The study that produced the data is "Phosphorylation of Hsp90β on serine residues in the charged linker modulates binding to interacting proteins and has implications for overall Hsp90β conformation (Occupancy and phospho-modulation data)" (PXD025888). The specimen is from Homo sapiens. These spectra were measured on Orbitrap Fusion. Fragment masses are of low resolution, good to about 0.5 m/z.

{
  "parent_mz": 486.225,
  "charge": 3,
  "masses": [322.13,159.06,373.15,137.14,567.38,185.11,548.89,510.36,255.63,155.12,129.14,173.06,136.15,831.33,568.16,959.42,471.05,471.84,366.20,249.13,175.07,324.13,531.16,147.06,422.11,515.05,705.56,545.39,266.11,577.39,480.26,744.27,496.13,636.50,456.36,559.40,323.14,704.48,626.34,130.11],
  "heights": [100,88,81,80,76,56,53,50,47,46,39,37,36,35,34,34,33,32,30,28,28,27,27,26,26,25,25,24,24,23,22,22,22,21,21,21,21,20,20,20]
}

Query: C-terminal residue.
It is arginine (R).

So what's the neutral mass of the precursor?
1455.653 Da [(m/z − 1.00728) × 3].

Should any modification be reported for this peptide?
Yes; a heavy SILAC label on R12.

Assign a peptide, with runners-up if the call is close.
1) SSWHQSSFHSTR[Label:13C(6)15N(4)], probability 99%

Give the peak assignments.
[(159.06, "immonium W"), (373.15, "y3"), (185.11, "y1"), (548.89, "y9^2"), (510.36, "y4"), (255.63, "y4^2"), (831.33, "y7"), (959.42, "y8"), (366.20, "y9^3"), (175.07, "b2"), (147.06, "a2"), (577.39, "b10-H2O^2"), (744.27, "y6"), (626.34, "b5")]